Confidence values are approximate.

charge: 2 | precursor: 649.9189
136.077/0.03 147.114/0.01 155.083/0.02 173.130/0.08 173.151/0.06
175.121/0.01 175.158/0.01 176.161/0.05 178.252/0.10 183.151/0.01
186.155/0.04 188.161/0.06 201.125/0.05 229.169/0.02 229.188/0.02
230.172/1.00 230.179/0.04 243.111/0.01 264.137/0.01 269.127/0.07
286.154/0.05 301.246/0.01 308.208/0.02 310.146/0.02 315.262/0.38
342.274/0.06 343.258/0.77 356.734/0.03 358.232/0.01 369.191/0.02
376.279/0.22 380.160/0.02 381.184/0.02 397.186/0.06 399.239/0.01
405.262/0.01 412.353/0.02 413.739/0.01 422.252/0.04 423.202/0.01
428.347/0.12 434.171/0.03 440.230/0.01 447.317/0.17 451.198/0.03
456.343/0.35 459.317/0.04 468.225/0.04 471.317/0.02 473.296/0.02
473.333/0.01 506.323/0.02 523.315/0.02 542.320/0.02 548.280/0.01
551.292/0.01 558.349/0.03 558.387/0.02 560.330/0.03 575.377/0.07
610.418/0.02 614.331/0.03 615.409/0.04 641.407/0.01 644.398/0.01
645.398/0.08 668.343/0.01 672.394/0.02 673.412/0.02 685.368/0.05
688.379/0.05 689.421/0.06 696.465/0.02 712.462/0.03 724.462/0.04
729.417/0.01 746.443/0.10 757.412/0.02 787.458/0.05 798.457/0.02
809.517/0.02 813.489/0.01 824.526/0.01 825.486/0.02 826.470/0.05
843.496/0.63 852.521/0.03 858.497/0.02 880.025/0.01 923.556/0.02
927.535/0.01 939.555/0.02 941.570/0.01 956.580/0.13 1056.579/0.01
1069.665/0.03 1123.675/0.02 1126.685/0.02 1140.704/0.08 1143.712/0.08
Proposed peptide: (+229.16)-LLPGNQAK(+229.16), firm
PTMs: a TMT 6/10/11-plex tag on the N-terminus and a TMT 6/10/11-plex tag on K8; Precursor error: +8.4 ppm; Source protein: AAA ATPase (Dhaf_0648, B8FVS7); Position in protein: 202-209; Protein's organism: Desulfitobacterium hafniense; Measured neutral mass: 1297.823 Da
Ion assignments: 230.172 cleaved tag, 343.258 b1, 843.496 y6, 315.262 a1, 456.343 b2, 376.279 y1, 447.317 y2, 956.580 y7, 428.347 a2, 746.443 y5, 269.127 PGN internal, 575.377 y3, 689.421 y4, 397.186 PGNQ internal, 826.470 y6-NH3, 468.225 PGNQA internal, 422.252 y6++, 724.462 b5, 558.349 y3-NH3, 852.521 b6, 155.083 PG internal, 672.394 y4-NH3, 923.556 b7, 696.465 a5, 939.555 y7-NH3, 610.418 b4, 729.417 y5-NH3, 824.526 a6, 243.111 NQ internal, 413.739 y6-NH3++, 641.407 precursor-NH3++

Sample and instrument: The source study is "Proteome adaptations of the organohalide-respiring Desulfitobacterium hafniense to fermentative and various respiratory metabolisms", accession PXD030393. In terms of species, the sample is from Desulfitobacterium hafniense DCB-2. Enzyme: trypsin. Fragmentation: HCD; instrument: Orbitrap Fusion Lumos.